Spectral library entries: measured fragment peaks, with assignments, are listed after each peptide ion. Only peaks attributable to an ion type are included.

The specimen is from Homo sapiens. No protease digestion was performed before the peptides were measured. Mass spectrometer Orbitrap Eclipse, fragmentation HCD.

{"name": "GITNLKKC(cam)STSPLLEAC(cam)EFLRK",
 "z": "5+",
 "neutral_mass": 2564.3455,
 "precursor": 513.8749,
 "peaks": [[143.116, 505, "a2"], [171.111, 132, "b2"], [215.137, 168, "int(IT)"], [216.096, 102, "int(TN)"], [243.132, 162, "int(LE)"], [303.214, 76, "y2"], [389.206, 74, "y9^3+"], [416.296, 79, "y3"], [426.721, 177, "y6^2+"], [459.248, 88, "y11^3+"], [462.240, 333, "y7^2+"], [499.284, 94, "b5"], [517.758, 322, "y8-H2O^2+"], [526.762, 553, "y8^2+"], [563.365, 176, "y4"], [583.304, 999, "y9^2+"], [586.807, 251, "b11-H2O^2+"], [595.812, 528, "b11^2+"], [639.848, 132, "y10^2+"], [644.340, 80, "b12^2+"], [688.372, 161, "y11^2+"], [700.879, 201, "b13^2+"], [852.437, 215, "y6"], [923.473, 345, "y7"], [1052.515, 150, "y8"]]}
P(correct): 0.99